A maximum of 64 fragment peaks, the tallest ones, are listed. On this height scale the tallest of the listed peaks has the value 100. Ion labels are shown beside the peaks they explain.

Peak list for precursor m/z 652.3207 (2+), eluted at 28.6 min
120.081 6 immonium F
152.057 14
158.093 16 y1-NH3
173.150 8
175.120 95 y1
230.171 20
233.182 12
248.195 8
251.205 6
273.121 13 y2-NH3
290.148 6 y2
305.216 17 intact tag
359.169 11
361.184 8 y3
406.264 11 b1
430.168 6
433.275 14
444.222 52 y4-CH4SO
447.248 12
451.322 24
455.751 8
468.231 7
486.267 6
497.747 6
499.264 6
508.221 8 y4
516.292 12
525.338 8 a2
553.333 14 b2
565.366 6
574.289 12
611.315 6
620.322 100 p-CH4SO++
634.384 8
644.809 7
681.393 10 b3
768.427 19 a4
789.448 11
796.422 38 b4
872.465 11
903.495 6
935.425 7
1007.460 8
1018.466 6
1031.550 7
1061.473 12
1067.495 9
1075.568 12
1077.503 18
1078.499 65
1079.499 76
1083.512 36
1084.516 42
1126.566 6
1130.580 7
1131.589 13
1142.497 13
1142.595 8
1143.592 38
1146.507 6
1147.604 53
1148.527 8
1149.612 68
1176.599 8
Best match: (+304.21)-TFQDM(+15.99)ADR [near certain, 99%]
Mods: a TMTpro tag on the N-terminus and oxidation on M5
Chemical formula: C48[13C]7H87N13[15N]2O19S
Theoretical neutral mass: 1302.6199 Da
Backbone bonds with an ion: 7 of 7
From protein: Exocyst complex component 4 (Exoc4, O35382)
Location: 767-774
Residues the ladder does not order: none
Probably mixed in: (+304.21)-QLNENQVR (2+), giving y4 516.29, b4 789.45, y7 872.47, b5 903.50, b6 1031.55

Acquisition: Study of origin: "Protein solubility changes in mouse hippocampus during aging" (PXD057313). In terms of species, the sample is from Mus musculus. The study examines how protein solubility changes in the mouse hippocampus during aging, profiling soluble and insoluble protein fractions. Samples from different ages and fractions were labelled with 18-plex TMT, pooled, and fractionated by basic pH reverse phase chromatography, so each run holds all conditions. The sample: run type: fraction series; material: hippocampus; fraction: 27. The peptides come from proteins digested with trypsin. Tandem mass spectra were obtained on Orbitrap Exploris 480 by means of HCD fragmentation.